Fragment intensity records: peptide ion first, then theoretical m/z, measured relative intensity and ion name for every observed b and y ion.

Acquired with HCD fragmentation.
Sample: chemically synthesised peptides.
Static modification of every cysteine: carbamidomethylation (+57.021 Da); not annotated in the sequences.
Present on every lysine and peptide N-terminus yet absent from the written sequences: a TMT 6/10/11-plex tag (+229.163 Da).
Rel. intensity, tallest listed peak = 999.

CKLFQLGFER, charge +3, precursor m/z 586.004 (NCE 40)
175.119	999	y1
226.119	50	y3++
304.162	50	y2
374.233	250	b2++
390.201	140	b1
430.775	380	b3++
451.230	40	y3
504.309	430	b4++
508.251	230	y4
568.339	739	b5++
621.336	210	y5
624.881	210	b6++
653.391	490	b7++
683.906	100	y9++
726.926	90	b8++
747.459	50	b2
749.394	130	y6
791.447	140	b9++
860.543	50	b3
896.462	240	y7
1007.611	40	b4
1009.547	180	y8

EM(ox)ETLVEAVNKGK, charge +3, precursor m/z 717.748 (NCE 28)
359.213	370	b1
376.276	280	y1
395.781	170	y3++
433.297	599	y2
452.803	509	y4++
502.337	370	y5++
537.855	999	y6++
602.377	420	y7++
635.291	150	b3
651.911	240	y8++
708.453	380	y9++
736.339	140	b4
758.977	290	y10++
823.498	240	y11++
849.423	190	b5
859.974	290	b11++
897.016	130	y12++
904.598	300	y4
948.491	170	b6
1074.703	90	y6
1077.534	160	b7

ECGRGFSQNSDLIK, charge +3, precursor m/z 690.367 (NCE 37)
359.213	150	b1
366.687	90	b4++
376.276	689	y1
395.197	30	b5++
468.732	20	b6++
489.360	390	y2
512.248	40	b7++
519.243	60	b2
576.265	90	b3
602.444	500	y3
633.298	110	b9++
676.814	40	b10++
717.471	160	y4
732.366	20	b4
734.328	999	b11++
775.928	20	y12++
790.870	210	b12++
804.503	160	y5
847.412	120	b13++
855.943	120	y13++
918.546	100	y6
936.456	20	b6
1023.488	20	b7
1046.604	20	y7
1133.636	30	y8
1151.547	30	b8
1280.705	10	y9
1467.648	100	b11
1580.732	30	b12
1693.817	20	b13